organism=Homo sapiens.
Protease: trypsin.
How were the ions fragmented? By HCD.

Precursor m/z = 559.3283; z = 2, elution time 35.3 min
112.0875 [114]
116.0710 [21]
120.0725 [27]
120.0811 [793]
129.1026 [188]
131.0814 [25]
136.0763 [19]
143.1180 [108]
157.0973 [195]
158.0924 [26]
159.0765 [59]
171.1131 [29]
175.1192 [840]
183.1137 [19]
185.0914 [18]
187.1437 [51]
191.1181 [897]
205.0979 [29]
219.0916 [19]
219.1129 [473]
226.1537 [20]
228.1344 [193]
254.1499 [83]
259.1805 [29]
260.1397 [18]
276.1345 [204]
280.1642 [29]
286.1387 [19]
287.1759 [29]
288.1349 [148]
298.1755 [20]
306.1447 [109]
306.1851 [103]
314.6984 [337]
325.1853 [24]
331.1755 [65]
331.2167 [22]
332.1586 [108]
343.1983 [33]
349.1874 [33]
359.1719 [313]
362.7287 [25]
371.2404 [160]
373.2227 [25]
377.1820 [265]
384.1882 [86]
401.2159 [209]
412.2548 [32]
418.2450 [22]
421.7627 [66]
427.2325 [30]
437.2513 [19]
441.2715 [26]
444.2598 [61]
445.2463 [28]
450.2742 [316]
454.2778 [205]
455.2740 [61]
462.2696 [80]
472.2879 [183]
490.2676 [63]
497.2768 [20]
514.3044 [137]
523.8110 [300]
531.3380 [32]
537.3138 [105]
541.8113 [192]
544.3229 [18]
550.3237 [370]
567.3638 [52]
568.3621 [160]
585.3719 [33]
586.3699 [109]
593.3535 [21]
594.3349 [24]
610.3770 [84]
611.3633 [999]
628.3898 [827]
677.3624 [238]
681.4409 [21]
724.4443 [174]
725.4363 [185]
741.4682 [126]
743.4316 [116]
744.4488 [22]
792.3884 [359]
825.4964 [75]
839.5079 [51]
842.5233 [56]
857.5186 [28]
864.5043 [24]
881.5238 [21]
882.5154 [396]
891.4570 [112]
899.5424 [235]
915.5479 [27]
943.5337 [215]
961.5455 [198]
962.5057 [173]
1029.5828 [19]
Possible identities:
1) AFGTLPSLRR (0.99)
Monoisotopic mass: 1116.6404 Da
Precursor error: +1.5 ppm
Bond coverage: 8 of 9
Protein: Nyctalopin (NYX, Q9GZU5)
Position in protein: 76-85
Precursor neutral mass: 1116.642 Da
Residues whose order the peaks leave open: S7-L8
Annotated peaks: y1 (175.1192) | y2 (331.2167) | y4 (531.3380) | y5 (628.3898) | y5 2+ (314.6984) | y6 (741.4682) | y6 2+ (371.2404) | y7 (842.5233) | y7 2+ (421.7627) | y8 (899.5424) | y8 2+ (450.2742) | y9 2+ (523.8110) | b2 (219.1129) | b3 (276.1345) | b4 (377.1820) | b5 (490.2676) | b9 (943.5337) | y1-NH3 (158.0924) | y4-NH3 (514.3044) | y5-H2O (610.3770) | y5-NH3 (611.3633) | y5-NH3 2+ (306.1851) | y6-NH3 (724.4443) | y6-NH3 2+ (362.7287) | y7-NH3 (825.4964) | y8-H2O (881.5238) | y8-NH3 (882.5154) | y8-H2O 2+ (441.2715) | y9-NH3 (1029.5828) | b4-H2O (359.1719) | a2 (191.1181) | a4 (349.1874) | a5 (462.2696) | a9 (915.5479) | parent-H2O 2+ (550.3237) | GT-CO internal (131.0814) | PS-CO internal (157.0973) | GT internal (159.0765) | PS internal (185.0914) | FG internal (205.0979) | LPS-H2O internal (280.1642) | FGT-H2O internal (288.1349) | LPS internal (298.1755) | FGT internal (306.1447) | PSLR internal (454.2778) | immonium R-NH3 (112.0875) | immonium F (120.0811)